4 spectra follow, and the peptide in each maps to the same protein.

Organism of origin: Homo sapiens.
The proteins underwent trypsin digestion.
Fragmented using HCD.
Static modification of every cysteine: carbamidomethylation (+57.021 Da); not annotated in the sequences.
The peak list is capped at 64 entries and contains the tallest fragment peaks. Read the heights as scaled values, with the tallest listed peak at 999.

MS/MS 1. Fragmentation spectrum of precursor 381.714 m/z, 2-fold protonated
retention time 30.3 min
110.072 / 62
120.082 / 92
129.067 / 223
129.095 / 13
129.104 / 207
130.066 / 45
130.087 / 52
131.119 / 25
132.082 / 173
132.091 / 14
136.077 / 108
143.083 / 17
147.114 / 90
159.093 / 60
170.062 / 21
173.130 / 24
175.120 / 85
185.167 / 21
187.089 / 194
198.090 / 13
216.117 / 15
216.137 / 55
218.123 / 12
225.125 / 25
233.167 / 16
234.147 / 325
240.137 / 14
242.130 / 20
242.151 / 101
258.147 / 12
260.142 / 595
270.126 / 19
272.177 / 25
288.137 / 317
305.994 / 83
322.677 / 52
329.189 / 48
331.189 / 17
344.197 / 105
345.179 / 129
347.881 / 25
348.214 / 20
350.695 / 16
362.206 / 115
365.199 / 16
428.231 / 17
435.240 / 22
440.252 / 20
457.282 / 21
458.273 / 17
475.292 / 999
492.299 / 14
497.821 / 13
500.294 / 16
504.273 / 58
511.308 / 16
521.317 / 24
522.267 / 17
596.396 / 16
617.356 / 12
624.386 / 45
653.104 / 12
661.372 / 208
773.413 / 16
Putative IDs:
#1 TWLQSK | 99%
Peak labels:
mz,ion
129.10,y1-H2O
130.09,y1-NH3
147.11,y1
159.09,W immonium
216.14,y2-H2O
234.15,y2
242.15,internal-LQ
260.14,a2
270.13,b2-H2O
288.14,b2
322.68,y5-NH3++
331.19,y5++
344.20,y3-H2O
345.18,y3-NH3
362.21,y3
428.23,internal-WLQ
457.28,y4-H2O
475.29,y4
661.37,y5

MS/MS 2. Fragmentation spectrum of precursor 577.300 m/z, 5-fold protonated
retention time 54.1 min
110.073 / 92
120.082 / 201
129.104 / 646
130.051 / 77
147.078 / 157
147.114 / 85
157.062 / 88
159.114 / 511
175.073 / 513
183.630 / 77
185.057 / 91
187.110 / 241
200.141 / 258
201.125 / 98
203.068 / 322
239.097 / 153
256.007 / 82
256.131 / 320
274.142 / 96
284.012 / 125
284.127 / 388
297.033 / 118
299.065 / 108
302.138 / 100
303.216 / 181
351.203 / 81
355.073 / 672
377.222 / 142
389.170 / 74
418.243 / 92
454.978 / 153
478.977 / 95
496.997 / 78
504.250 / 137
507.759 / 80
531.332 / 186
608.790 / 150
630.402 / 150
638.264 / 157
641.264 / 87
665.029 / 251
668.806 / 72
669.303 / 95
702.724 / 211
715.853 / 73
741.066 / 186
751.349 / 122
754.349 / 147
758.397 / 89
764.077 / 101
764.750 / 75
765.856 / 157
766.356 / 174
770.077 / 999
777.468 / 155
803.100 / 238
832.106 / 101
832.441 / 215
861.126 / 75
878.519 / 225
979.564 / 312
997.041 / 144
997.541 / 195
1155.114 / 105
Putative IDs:
#1 DSVSSVSDISQ(deam)YRVEHLTTFVLDRK | 98%
Peak labels:
mz,ion
110.07,H immonium
120.08,F immonium
129.10,y1-H2O
147.11,y1
159.11,internal-SV-CO
175.07,a2
185.06,b2-H2O
187.11,internal-SV
201.13,internal-IS
203.07,b2
274.14,a3
284.13,b3-H2O
302.14,b3
303.22,y2
389.17,b4
418.24,y3
531.33,y4
630.40,y5
665.03,y16+++
702.72,y17+++
741.07,y18+++
754.35,b14-NH3++
770.08,y19+++
777.47,y6
803.10,y20+++
832.11,y21+++
832.44,y21+++ iso1
861.13,y22+++
878.52,y7
979.56,y8
997.04,y16++
997.54,y16++ iso1

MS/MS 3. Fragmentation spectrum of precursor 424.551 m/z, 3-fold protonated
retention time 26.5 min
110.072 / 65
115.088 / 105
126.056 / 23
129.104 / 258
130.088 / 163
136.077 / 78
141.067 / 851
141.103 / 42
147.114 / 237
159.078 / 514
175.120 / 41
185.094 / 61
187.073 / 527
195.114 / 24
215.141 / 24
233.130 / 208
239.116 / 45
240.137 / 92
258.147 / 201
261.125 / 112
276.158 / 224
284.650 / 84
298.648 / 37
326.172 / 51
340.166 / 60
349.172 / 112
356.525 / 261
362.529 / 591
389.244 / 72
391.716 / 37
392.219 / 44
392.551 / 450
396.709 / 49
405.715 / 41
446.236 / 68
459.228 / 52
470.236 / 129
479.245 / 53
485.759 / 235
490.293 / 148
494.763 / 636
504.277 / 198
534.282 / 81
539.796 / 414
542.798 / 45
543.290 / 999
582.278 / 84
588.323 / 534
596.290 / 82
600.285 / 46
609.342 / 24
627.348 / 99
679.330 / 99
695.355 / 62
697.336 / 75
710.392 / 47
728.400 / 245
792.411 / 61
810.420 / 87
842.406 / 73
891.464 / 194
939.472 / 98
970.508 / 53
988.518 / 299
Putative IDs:
#1 ADPPYTHTIQ(deam)K | 99%
Peak labels:
mz,ion
110.07,H immonium
129.10,y1-H2O
130.09,y1-NH3
136.08,Y immonium
147.11,y1
159.08,a2
187.07,b2
195.11,internal-PP
215.14,internal-TI
233.13,internal-PY-CO
239.12,internal-TH
258.15,y2-H2O
261.13,internal-PY
276.16,y2
340.17,internal-THT
362.53,y9+++
389.24,y3
446.24,y7++
459.23,internal-PPYT
485.76,y8-H2O++
490.29,y4
494.76,y8++
534.28,y9-H2O++
543.29,y9++
596.29,internal-PPYTH
600.29,internal-PYTHT
609.34,y5-H2O
627.35,y5
697.34,internal-PPYTHT
710.39,y6-H2O
728.40,y6
891.46,y7
970.51,y8-H2O
988.52,y8

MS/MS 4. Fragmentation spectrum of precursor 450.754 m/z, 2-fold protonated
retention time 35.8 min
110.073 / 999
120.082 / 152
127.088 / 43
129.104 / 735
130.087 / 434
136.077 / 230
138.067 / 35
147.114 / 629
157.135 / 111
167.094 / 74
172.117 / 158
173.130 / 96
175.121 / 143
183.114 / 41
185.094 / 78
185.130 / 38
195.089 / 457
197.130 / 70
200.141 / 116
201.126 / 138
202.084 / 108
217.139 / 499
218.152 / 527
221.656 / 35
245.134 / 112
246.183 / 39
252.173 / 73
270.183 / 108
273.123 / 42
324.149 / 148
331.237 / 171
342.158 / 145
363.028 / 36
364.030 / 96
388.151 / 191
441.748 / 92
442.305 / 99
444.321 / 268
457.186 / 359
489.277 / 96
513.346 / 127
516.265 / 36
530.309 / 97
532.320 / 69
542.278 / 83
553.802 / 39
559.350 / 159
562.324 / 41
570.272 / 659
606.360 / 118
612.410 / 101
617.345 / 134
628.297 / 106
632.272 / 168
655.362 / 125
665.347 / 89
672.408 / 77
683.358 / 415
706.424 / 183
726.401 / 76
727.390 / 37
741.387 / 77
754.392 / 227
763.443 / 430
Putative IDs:
#1 HGFN(deam)LLAK | 99%
Peak labels:
mz,ion
110.07,H immonium
120.08,F immonium
129.10,y1-H2O
130.09,y1-NH3
147.11,y1
157.14,internal-LA-CO
167.09,a2
185.13,internal-LA
195.09,b2
200.14,y2-H2O
201.13,y2-NH3
218.15,y2
324.15,b3-H2O
331.24,y3
342.16,b3
441.75,precursor-H2O++
444.32,y4
457.19,b4
489.28,internal-FN(deam)LL
542.28,a5
559.35,y5
570.27,b5
655.36,a6
665.35,b6-H2O
683.36,b6
706.42,y6
726.40,a7
754.39,b7
763.44,y7

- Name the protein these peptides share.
  Epidermal growth factor receptor kinase substrate 8 (EPS8, Q12929).

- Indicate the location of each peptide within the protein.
  DSVSSVSDISQYRVEHLTTFVLDRK (54-78), HGFNLLAK (337-344), ADPPYTHTIQK (598-608), TWLQSK (732-737).

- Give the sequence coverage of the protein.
  covered=50; length=822 residues; coverage=6%